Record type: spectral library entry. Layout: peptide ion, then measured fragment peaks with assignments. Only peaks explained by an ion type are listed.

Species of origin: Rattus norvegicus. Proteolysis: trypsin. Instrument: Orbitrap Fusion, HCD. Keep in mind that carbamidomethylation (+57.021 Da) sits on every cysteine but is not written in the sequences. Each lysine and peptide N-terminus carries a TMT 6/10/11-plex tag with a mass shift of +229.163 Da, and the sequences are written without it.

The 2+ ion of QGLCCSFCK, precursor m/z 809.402
120.081/3 <immonium F>, 133.043/5 <immonium C(cam)>, 230.059/1 <CS-H2O internal>, 230.170/100 <whole tag>, 248.069/2 <CS internal>, 321.068/4 <CC internal>, 330.234/24 <a1>, 331.143/4 <GLC internal>, 358.229/28 <b1>, 376.276/17 <y1>
377.128/1 <CSF-H2O internal>, 387.255/2 <a2>, 390.090/3 <CCS-H2O internal>, 395.138/2 <CSF internal>, 408.100/2 <CCS internal>, 415.250/29 <b2>, 500.339/18 <a3>, 528.334/16 <b3>, 536.306/17 <y2>, 660.370/10 <a4>
683.375/10 <y3>, 688.365/9 <b4>, 770.406/10 <y4>, 800.888/2 <p-NH3(2+)>, 820.400/8 <a5>, 848.395/4 <b5>, 907.431/8 <a6>, 917.416/2 <b6-H2O>, 930.436/7 <y5>, 935.425/8 <b6>
1054.499/7 <a7>, 1082.493/4 <b7>, 1090.467/8 <y6>, 1203.547/2 <y7>, 1260.562/8 <y8>
Est. probability: 99%

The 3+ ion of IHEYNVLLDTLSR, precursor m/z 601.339
136.076/32 <immonium Y>, 158.092/5 <y1-NH3>, 175.119/14 <y1>, 217.082/3 <DT internal>, 229.118/3 <LD internal>, 230.170/16 <whole tag>, 240.660/26 <b2(2+)>, 245.124/12 <y2-NH3>, 262.151/5 <y2>, 278.114/7 <YN internal>
305.182/63 <b3(2+)>, 312.155/8 <LDT-H2O internal>, 315.260/10 <a1>, 330.166/9 <LDT internal>, 343.255/32 <b1>, 358.209/5 <y3-NH3>, 375.236/5 <y3>, 377.709/3 <b4-H2O(2+)>, 386.714/37 <b4(2+)>, 434.730/7 <b5-H2O(2+)>
435.222/9 <b5-NH3(2+)>, 443.250/3 <LLDT internal>, 443.735/100 <b5(2+)>, 452.319/8 <a2>, 458.273/4 <y4-H2O>, 476.283/58 <y4>, 480.314/59 <b2>, 493.270/14 <b6(2+)>, 573.300/4 <y5-H2O>, 574.284/3 <y5-NH3>
581.362/8 <a3>, 591.310/36 <y5>, 609.357/58 <b3>, 686.385/3 <y6-H2O>, 704.394/56 <y6>, 744.425/3 <a4>, 772.420/15 <b4>, 817.478/46 <y7>, 858.468/4 <a5>, 886.463/26 <b5>
916.547/12 <y8>, 957.536/3 <a6>, 985.532/5 <b6>, 1030.589/10 <y9>
Est. probability: 99%

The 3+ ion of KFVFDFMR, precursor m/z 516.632
120.081/26 <immonium F>, 158.092/10 <y1-NH3>, 175.119/32 <y1>, 230.170/50 <whole tag>, 263.103/4 <FD internal>, 289.133/7 <y2-NH3>, 294.218/9 <b1(2+)>, 306.160/3 <y2>, 367.753/14 <b2(2+)>, 417.287/19 <b3(2+)>
436.202/5 <y3-NH3>, 453.228/44 <y3>, 490.821/8 <b4(2+)>, 548.335/100 <b5(2+)>, 568.255/4 <y4>, 587.429/3 <b1>, 621.868/9 <b6(2+)>, 715.324/10 <y5>, 814.392/4 <y6>, 961.459/11 <y7>
1095.662/3 <b5>
Est. probability: 99%

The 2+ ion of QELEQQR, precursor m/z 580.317
158.092/32 <y1-NH3>, 175.119/100 <y1>, 230.170/64 <whole tag>, 358.229/11 <b1>, 431.237/17 <y3>, 487.272/29 <b2>, 600.356/26 <b3>, 673.363/13 <y5>, 729.399/33 <b4>, 802.407/10 <y6>
857.458/12 <b5>
Est. probability: 95%